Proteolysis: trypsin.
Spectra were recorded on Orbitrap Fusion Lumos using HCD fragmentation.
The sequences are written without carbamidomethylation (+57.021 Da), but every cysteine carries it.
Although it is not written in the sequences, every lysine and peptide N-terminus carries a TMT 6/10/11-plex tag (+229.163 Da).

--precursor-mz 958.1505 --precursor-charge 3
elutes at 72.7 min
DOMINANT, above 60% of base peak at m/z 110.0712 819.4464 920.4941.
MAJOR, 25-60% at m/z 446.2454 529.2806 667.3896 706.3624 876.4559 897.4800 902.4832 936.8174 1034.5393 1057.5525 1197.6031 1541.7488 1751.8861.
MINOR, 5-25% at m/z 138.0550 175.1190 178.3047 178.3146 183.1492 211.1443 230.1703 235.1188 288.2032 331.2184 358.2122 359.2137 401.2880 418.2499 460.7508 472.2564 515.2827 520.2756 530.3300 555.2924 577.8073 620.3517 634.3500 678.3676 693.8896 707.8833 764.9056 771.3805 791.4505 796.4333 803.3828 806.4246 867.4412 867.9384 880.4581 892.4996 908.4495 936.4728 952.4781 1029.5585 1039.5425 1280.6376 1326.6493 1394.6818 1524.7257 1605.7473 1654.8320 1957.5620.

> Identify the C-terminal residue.
That is arginine (R).

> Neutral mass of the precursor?
A neutral mass of 2871.430 Da follows from (m/z − 1.00728) × 3.

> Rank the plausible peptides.
ESPYLTHPIFNM[Oxidation]YHTEHELLR (99%)

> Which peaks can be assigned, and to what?
ion	m/z
Imm-H	110.07
y1	175.12
int. PI-CO	183.15
int. PI	211.14
cleaved tag	230.17
int. HP	235.12
y2	288.20
a1	331.22
int. PIF	358.21
b1	359.21
y3	401.29
a2	418.25
b2	446.25
int. PIFN	472.26
b7-H2O++	520.28
b7++	529.28
y4	530.33
b8++	577.81
b9++	634.35
y5	667.39
a4	678.37
b4	706.36
b10++	707.88
b11++	764.91
y12-CH4SO++	771.38
a5	791.45
y6	796.43
y12++	803.38
b5	819.45
y7-NH3	880.46
a6	892.50
y7	897.48
b6-H2O	902.48
y14++	908.45
b6	920.49
precursor-CH4SO+++	936.82
precursor-NH3+++	952.48
a7	1029.56
y8	1034.54
b7-H2O	1039.54
b7	1057.55
y9	1197.60
y10-CH4SO	1280.64
y11-CH4SO	1394.68
y12-CH4SO	1541.75
y12	1605.75
y13-CH4SO	1654.83
y14-CH4SO	1751.89

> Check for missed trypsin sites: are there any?
No missed cleavages.

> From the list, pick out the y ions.
y1, y2, y3, y4, y5, y6, y7, y8, y9, y12 and y14.

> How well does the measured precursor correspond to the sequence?
Using the theoretical m/z of 958.1478, one obtains an error of +2.8 ppm.